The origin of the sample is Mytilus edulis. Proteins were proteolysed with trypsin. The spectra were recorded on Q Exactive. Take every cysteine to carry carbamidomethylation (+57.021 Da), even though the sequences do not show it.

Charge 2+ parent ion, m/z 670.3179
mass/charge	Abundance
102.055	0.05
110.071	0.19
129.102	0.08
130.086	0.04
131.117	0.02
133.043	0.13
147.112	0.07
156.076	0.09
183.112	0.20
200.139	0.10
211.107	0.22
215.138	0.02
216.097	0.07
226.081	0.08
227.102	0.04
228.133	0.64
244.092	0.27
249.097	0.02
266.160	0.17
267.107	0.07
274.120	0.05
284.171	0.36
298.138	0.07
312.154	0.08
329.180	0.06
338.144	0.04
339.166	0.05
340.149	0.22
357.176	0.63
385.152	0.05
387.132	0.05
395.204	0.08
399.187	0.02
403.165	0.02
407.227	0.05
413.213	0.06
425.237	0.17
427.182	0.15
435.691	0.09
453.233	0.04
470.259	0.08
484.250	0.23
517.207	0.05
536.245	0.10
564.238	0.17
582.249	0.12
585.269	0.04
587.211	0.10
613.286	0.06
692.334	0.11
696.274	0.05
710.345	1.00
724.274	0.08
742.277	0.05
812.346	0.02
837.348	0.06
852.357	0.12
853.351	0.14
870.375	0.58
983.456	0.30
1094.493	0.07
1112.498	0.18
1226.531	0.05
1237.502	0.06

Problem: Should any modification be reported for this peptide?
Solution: No, none.

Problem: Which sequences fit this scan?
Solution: LNELCPEAEHK 99%

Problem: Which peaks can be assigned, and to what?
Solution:
102.055 → Imm-E
110.071 → Imm-H
129.102 → y1-H2O
130.086 → y1-NH3
133.043 → Imm-C(cam)
147.112 → y1
200.139 → a2
211.107 → b2-NH3
216.097 → int NE-CO
226.081 → int NE-H2O
227.102 → int PE
228.133 → b2
244.092 → int NE
249.097 → int EH-H2O
266.160 → y2-H2O
267.107 → int EH
274.120 → int LC
284.171 → y2
298.138 → int PEA
329.180 → a3
338.144 → int AEH
339.166 → b3-H2O
340.149 → b3-NH3
357.176 → b3
385.152 → int ELC-H2O
387.132 → int CPE
395.204 → y3-H2O
403.165 → int ELC
413.213 → y3
427.182 → y7-NH3(2+)
435.691 → y7(2+)
453.233 → b4-NH3
470.259 → b4
484.250 → y4
517.207 → int NELC
564.238 → int PEAEH
613.286 → y5
692.334 → y6-H2O
710.345 → y6
852.357 → y7-H2O
853.351 → y7-NH3
870.375 → y7
983.456 → y8
1094.493 → y9-H2O
1112.498 → y9
1226.531 → y10

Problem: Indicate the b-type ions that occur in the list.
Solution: b2, b3 and b4.